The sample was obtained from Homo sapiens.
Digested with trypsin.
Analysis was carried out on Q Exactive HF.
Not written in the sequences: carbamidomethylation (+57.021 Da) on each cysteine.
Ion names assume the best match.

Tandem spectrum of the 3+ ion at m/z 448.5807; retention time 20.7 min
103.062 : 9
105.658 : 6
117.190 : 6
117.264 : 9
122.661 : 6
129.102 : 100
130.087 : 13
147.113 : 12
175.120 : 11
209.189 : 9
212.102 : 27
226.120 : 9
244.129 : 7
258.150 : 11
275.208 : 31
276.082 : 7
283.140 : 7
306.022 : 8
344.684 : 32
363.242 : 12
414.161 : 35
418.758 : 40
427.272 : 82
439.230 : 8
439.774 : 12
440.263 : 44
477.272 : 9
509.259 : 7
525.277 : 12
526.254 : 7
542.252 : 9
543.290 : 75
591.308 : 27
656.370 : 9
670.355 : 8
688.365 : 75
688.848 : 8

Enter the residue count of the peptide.
13 amino acid residues.

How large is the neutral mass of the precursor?
1342.720 Da. Working: subtract the proton mass 1.00728 from the m/z, then multiply by 3.

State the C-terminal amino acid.
Lysine (K)

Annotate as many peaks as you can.
- y1 +K, 147.113
- y2 +K, 275.208
- y4 +SD, 477.272
- y5 +N, 591.308
- y6 +P, 688.365
- y6^2, 344.684
- b6, 543.290
- b7 +L, 656.370
- y1-H2O, 129.102
- y1-NH3, 130.087
- y6-H2O, 670.355
- b3-NH3, 283.140
- b6-H2O, 525.277
- b6-NH3, 526.254
- internal GSV-H2O, 226.120
- internal GSV, 244.129
- internal PNSD, 414.161

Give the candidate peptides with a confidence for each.
NGKGSVLPNSDKK
Match probability: 0.99

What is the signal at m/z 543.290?
At m/z 543.290: b6, corresponding to the first 6 residues (NGKGSV), charge 1+.